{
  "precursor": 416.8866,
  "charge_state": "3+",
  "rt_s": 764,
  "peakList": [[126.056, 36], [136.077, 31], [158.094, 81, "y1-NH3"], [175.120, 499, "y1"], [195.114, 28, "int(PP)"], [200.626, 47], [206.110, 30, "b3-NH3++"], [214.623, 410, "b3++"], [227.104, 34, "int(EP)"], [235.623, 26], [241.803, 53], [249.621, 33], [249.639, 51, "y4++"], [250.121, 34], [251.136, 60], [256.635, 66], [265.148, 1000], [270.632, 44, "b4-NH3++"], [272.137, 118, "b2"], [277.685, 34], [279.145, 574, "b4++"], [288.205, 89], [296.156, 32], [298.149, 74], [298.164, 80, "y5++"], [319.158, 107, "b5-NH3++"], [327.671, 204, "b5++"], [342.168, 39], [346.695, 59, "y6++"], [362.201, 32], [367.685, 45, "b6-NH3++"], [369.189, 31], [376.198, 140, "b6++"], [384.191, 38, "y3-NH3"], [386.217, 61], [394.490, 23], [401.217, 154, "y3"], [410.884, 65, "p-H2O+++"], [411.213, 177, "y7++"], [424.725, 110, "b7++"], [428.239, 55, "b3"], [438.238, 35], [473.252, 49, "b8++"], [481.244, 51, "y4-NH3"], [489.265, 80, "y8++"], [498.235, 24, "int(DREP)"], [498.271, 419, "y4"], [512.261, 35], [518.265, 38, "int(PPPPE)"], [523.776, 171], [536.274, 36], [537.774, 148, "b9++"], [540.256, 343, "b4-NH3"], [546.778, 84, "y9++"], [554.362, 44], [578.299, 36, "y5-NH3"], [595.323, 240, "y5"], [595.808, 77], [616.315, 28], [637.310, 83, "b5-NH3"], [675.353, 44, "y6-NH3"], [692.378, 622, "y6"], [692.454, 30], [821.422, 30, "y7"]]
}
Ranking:
* RDREPPPPER (99%)
Modified residues: none | Monoisotopic mass: 1247.6371 Da | Error: +0.7 ppm | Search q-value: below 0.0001 | Order not shown by the fragments: none

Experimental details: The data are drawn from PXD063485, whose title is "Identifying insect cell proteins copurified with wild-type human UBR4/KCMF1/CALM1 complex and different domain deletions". Sample species: Trichoplusia ni. Digestion enzyme: trypsin. Fragmentation: HCD; instrument: Orbitrap Exploris 480.